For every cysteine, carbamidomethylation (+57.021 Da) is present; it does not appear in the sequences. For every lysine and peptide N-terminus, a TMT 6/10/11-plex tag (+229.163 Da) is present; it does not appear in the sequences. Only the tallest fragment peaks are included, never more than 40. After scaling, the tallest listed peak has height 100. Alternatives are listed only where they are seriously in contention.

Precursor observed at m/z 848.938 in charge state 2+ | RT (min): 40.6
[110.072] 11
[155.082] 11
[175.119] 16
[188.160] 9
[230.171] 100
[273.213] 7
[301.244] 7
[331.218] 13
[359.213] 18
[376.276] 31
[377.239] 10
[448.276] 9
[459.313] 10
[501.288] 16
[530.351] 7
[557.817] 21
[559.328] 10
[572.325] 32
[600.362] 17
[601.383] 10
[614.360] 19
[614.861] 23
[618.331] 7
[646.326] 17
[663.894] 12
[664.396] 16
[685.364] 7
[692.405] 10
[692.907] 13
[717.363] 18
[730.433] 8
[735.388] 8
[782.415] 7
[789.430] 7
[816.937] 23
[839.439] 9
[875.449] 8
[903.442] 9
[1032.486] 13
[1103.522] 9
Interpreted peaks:
y1+	376.276
b1+	359.213
b4+	646.326
b5+	717.363
b6+	903.442
b7+	1032.486
b8+	1103.522
y2-CH4SO+	459.313
y3-CH4SO+	530.351
y5-CH4SO+	730.433
a1+	331.218
a4+	618.331
a6+	875.449
parent-CH4SO++	816.937
whole tag	230.171
Putative IDs:
1. EGTEAWEAAM[Oxidation]K (prob. 99%)
PTMs: oxidation on M10 | Molecular formula: C68[13C]8H119N15[15N]2O24S | Theoretical neutral mass: 1695.8544 Da | Bond coverage: 7 of 10 | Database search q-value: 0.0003 | From protein: Cytoplasmic dynein 1 heavy chain 1 (Dync1h1, Q9JHU4) | Species: Mus musculus | Stretches of unproven order: G2-E4, A9-M10

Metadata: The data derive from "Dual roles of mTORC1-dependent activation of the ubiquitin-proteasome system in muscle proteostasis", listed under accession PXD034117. The sample analysed here came from Mus musculus. The peptides come from proteins digested with trypsin. Instrument | Q Exactive HF.